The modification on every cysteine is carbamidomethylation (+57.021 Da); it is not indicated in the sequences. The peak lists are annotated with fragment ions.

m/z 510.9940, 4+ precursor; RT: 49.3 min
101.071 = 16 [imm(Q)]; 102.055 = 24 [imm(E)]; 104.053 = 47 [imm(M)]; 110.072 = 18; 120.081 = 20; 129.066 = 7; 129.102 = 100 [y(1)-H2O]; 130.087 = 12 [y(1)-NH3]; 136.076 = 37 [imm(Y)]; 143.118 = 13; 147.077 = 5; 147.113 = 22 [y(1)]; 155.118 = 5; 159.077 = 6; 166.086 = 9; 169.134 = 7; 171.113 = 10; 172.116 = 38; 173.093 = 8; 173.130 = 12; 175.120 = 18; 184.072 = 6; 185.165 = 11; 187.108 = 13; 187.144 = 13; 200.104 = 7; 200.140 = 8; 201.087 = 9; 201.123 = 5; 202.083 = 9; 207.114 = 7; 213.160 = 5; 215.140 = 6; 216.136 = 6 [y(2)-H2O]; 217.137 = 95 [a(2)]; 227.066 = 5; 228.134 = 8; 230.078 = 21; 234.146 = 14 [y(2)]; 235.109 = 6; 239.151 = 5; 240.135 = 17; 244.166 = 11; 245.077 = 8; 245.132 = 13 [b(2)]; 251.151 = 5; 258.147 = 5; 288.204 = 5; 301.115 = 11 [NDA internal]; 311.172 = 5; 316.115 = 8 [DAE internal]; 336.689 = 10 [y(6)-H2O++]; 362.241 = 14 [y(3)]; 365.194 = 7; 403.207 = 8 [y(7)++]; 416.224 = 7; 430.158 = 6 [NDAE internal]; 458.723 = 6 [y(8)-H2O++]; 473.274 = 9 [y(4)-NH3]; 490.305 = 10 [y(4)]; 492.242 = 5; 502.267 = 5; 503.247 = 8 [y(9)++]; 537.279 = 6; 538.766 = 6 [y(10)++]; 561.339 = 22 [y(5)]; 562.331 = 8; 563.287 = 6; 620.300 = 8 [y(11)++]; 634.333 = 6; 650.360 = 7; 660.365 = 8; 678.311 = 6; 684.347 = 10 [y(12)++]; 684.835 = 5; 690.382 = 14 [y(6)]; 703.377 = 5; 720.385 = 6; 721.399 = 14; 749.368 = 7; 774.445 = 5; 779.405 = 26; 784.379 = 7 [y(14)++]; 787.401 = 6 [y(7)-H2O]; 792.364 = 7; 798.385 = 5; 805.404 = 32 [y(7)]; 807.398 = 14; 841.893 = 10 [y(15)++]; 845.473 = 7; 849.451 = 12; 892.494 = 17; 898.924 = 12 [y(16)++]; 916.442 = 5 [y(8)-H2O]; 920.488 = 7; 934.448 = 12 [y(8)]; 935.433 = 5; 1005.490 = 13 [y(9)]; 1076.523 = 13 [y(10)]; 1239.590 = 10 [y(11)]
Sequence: MINDAEKYAAEDEAQKSK, probability 0.99
Mods: none; Calculated mass: 2039.9470 Da; Bonds covered: 15 of 17; Protein match: Uncharacterized protein (DPMN_156142, A0A9D4FP92); Measured neutral mass: 2039.947 Da; Stretches of unproven order: M1-I2, A5-E6

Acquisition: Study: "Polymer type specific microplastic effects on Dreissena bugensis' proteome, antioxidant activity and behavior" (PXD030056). Sample species: Dreissena rostriformis bugensis. Conditions of this sample: material: digestive gland. The sample was digested using trypsin. Spectra were acquired on Q Exactive HF-X.